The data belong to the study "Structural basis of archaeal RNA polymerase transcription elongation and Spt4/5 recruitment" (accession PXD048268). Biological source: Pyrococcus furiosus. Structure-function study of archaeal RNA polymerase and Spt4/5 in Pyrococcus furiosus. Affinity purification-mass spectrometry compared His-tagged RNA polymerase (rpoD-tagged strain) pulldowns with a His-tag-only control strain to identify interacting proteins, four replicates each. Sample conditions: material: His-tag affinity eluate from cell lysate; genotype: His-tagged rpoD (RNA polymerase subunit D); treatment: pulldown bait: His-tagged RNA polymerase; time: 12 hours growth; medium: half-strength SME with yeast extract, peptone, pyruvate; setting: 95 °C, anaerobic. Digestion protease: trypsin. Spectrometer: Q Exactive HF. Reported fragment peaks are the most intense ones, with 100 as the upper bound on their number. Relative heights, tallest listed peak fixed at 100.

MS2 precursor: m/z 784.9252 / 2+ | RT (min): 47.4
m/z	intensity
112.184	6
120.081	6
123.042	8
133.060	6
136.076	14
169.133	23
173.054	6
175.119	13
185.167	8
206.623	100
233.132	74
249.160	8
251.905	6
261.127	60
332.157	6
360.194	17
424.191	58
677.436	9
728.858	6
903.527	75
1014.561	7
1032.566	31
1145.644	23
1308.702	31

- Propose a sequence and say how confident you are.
  M[+15.9949]LYIEPEYILIR
How sure: confident

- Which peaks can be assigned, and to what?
  y1 (175.119); y5 (677.436); y7 (903.527); y8 (1032.566); y9 (1145.644); y10 (1308.702); b2 (261.127); b3 (424.191); y8-H2O (1014.561); a2 (233.132); imm(Y) (136.076)

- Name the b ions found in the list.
  b2 and b3.